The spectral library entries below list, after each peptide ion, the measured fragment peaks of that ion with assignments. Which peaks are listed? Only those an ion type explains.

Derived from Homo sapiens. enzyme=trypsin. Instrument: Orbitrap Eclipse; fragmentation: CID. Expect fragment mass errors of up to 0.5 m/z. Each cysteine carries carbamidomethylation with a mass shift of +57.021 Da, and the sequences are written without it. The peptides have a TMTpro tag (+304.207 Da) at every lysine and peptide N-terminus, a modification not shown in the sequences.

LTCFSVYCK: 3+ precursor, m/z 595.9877
<pre>
{498.00, 100%} "b6-H2O^2+"
{611.34, 52%} "y2"
{387.98, 45%} "y3^2+"
{451.35, 37%} "y1"
{507.06, 35%} "b6^2+"
{774.44, 34%} "y3"
{448.46, 32%} "b5-H2O^2+"
{612.33, 23%} "y2 isotope"
{1012.59, 19%} "b6"
{306.38, 14%} "y2^2+"
{452.31, 10%} "y1 isotope"
{457.44, 9%} "b5^2+"
{437.56, 8%} "y4^2+"
{895.46, 7%} "b5-H2O"
{413.96, 7%} "b4^2+"
{480.92, 5%} "y5^2+"
{913.47, 4%} "b5"
{826.43, 4%} "b4"
{1175.60, 3%} "b7"
{679.46, 2%} "b3"
{418.29, 2%} "b1"
</pre>
Confidence: 99%

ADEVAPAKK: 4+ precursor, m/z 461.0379
<pre>
{526.49, 100%} "y4^2+"
{351.26, 67%} "b4-H2O^2+ or y4^3+"
{395.76, 38%} "b5^2+"
{360.30, 24%} "b4^2+"
{790.48, 15%} "b5"
{375.04, 14%} "y5^3+"
{719.43, 12%} "b4"
{620.37, 11%} "b3"
{562.01, 9%} "y5^2+"
{442.37, 5%} "y2^2+"
{451.38, 3%} "y1"
{791.45, 3%} "b5 isotope"
{477.90, 3%} "y3^2+"
{720.37, 3%} "b4 isotope"
{621.38, 2%} "b3 isotope"
</pre>
Confidence: 99%

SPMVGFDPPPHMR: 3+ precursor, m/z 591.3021
<pre>
{367.73, 100%} "y6^2+"
{1038.60, 45%} "b7"
{734.43, 37%} "y6"
{620.40, 15%} "b3"
{719.44, 14%} "b4"
{776.46, 13%} "b5"
{319.26, 12%} "y5^2+"
{637.37, 10%} "y5"
{540.27, 10%} "y4"
{388.70, 9%} "b5^2+"
{849.42, 6%} "y7"
{527.22, 5%} "y9^2+"
{1039.58, 5%} "b7 isotope"
{923.46, 4%} "b6"
{735.42, 4%} "y6 isotope"
{462.27, 4%} "b6^2+"
{392.23, 3%} "b1"
{498.79, 3%} "y8^2+"
{270.62, 2%} "y4^2+"
{443.26, 2%} "y3"
{576.89, 2%} "y10^2+"
{799.42, 2%} "b12^2+"
{510.84, 2%} "b7-H2O^2+"
{1053.54, 2%} "y9"
{621.39, 1%} "b3 isotope"
{638.26, 1%} "y5 isotope"
{541.40, 1%} "y4 isotope"
</pre>
Confidence: 99%

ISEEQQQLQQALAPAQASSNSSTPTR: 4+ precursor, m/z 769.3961
<pre>
{794.73, 100%} "b11^2+"
{886.82, 58%} "b13^2+"
{652.52, 48%} "y13^2+"
{574.48, 25%} "b7^2+"
{688.06, 24%} "y14^2+"
{744.59, 21%} "y15^2+"
{373.31, 19%} "y3"
{634.56, 15%} "b3"
{844.24, 14%} "y17^2+"
{474.31, 13%} "y4"
{936.53, 12%} "y9"
{643.63, 12%} "y13-H2O^2+"
{908.24, 11%} "y18^2+"
{891.57, 10%} "b5"
{735.59, 10%} "y15-H2O^2+ or a4"
{510.43, 10%} "b6^2+"
{561.32, 9%} "y5"
{1019.64, 9%} "b6"
{1260.77, 9%} "b8"
{648.43, 8%} "y6"
{695.04, 8%} "b9^2+"
{849.46, 8%} "y8"
{964.75, 8%} "y19^2+"
{418.35, 8%} "b1"
{1007.49, 7%} "y10"
{937.53, 7%} "y9 isotope"
{1261.72, 6%} "b8 isotope"
{1147.66, 6%} "b7"
{678.99, 6%} "y14-H2O^2+"
{1020.58, 6%} "b6 isotope"
{762.49, 5%} "y7"
{1028.85, 5%} "y20^2+"
{374.20, 4%} "y3 isotope"
{892.54, 4%} "b5 isotope"
</pre>
Confidence: 99%

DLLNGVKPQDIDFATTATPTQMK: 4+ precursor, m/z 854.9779
<pre>
{908.59, 100%} "y5"
{674.97, 97%} "b7^2+"
{1255.51, 81%} "b18^2+"
{909.54, 51%} "y5 isotope"
{454.92, 40%} "y5^2+"
{582.42, 39%} "y2"
{1009.65, 34%} "y6"
{451.34, 33%} "y1"
{901.74, 20%} "b11^2+"
{505.47, 15%} "a2 or y6^2+"
{710.51, 15%} "y3"
{787.67, 12%} "b9^2+"
{1068.06, 12%} "b14^2+"
{1010.65, 12%} "y6 isotope"
{583.38, 11%} "y2 isotope"
{811.44, 10%} "y4"
{890.49, 10%} "y5-H2O"
{1080.67, 7%} "y7"
</pre>
Confidence: 99%